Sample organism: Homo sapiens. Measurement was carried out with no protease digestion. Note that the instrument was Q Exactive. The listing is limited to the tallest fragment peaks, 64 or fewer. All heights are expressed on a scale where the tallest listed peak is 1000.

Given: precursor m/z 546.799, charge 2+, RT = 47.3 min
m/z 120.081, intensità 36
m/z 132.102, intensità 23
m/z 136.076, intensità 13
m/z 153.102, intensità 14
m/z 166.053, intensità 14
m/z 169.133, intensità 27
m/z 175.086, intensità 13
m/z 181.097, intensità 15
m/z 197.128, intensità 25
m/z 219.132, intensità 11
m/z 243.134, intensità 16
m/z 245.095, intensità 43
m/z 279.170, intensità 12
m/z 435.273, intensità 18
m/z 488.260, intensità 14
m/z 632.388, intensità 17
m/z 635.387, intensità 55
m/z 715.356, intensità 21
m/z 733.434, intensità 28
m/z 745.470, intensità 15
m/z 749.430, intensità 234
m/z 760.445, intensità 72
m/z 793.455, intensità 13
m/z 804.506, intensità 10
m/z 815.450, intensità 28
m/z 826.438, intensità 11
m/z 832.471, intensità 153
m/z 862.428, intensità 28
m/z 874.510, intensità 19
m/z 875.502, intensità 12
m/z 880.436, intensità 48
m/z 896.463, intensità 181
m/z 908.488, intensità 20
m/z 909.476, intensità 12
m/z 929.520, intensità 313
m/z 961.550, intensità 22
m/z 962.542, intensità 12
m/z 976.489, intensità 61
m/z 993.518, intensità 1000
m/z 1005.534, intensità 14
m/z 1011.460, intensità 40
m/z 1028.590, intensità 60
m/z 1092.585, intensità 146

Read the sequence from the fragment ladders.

Precursor record: m/z 546.799 | charge 2+ | neutral mass 1091.583 Da.

y series, C-terminal residue first, counted from water plus a proton (19.018):
y1 132.102: +113.084 = L/I
y2 279.170: +147.068 = F
y3 435.273: +156.103 = R
y5 635.387: +200.114 = possibly L/I + S, or T + V
y6 749.430: +114.043 = N
y7 896.463: +147.033 = M(+15.99)
y8 993.518: +97.055 = P
Subtract the last y ion from the whole peptide (MH+): 99.07 = V

Putting the steps together: VPM(ox)N{200.114}RFL. This is not a full sequence. L = Leu or Ile.

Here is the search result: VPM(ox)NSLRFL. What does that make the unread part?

The gap of 200.114 is SL, calculated 200.116.
The whole peptide comes to 1091.580 Da, against 1091.583 measured.

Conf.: 99%
Interpreted peaks: 120.081: F immonium | 132.102: y_1+ | 169.133: a_2+ | 197.128: b_2+ | 245.095: int PM(ox) | 279.170: y_2+ | 435.273: y_3+ | 488.260: y_8-H2O++ | 635.387: y_5+ | 715.356: int PM(ox)NSLR | 749.430: y_6+ | 832.471: y_7-CH4SO+ | 896.463: y_7+ | 929.520: y_8-CH4SO+ | 976.489: y_8-NH3+ | 993.518: y_8+ | 1092.585: p+